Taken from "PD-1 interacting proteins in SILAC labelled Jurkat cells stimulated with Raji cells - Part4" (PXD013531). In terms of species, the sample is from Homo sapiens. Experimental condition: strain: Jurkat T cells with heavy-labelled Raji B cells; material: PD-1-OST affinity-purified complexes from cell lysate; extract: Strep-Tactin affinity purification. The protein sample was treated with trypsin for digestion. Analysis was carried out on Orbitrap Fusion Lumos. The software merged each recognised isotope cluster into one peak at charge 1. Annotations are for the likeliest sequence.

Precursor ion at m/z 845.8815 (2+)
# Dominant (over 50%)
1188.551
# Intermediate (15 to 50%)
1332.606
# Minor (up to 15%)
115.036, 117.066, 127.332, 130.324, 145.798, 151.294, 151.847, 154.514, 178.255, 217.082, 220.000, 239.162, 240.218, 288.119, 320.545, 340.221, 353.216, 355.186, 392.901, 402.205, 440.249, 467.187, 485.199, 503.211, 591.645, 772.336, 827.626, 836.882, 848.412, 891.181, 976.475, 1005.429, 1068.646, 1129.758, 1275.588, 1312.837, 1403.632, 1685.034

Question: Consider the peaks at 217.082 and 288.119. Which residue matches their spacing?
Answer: They sit 71.037 apart, and that matches alanine (A) (residue mass 71.037).

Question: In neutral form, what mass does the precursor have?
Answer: Using (m/z − 1.00728) × 2, the mass is 1689.748 Da.

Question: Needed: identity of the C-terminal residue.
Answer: That is arginine (R).

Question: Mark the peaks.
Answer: 217.082 (b2), 288.119 (b3), 353.216 (y3), 440.249 (y4), 485.199 (b6-H2O), 503.211 (b6), 836.882 (precursor-H2O++), 848.412 (y8), 976.475 (y9), 1188.551 (y11), 1275.588 (y12), 1332.606 (y13), 1403.632 (y14)

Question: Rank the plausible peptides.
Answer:
1. SEAAGSPDQGSTYSPAR(+10)	99%

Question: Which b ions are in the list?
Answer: b2, b3 and b6.

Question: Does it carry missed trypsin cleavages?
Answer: Zero missed sites.